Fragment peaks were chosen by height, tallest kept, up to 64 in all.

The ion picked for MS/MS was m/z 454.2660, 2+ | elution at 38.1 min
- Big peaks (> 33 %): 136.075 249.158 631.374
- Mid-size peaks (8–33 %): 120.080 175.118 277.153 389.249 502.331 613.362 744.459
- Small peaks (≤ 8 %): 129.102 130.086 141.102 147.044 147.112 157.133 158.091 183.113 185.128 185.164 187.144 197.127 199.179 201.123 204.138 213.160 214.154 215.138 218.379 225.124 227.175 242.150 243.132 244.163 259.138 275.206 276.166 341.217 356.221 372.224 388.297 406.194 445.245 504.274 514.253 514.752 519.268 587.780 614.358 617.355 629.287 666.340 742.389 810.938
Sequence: YLENLKK [probable]
Elemental formula: C42H70N10O12; Calculated monoisotopic mass: 906.5175 Da; Share of listed intensity explained: 74%; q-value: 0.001
Fragment assignments: 129.102 y1-H2O, 130.086 y1-NH3, 136.075 Imm-Y, 147.112 y1, 215.138 int LE-CO, 225.124 int LE-H2O, 243.132 int LE, 249.158 a2, 275.206 y2, 277.153 b2, 406.194 b3, 502.331 y4, 613.362 y5-H2O, 631.374 y5, 744.459 y6

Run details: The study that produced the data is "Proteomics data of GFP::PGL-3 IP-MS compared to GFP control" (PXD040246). Sample origin: Caenorhabditis elegans. Sample details: material: embryos; treatment: heat stress (26 °C); extract: GFP-Trap immunoprecipitation. Digest: trypsin. These are HCD spectra acquired on Orbitrap Exploris 480.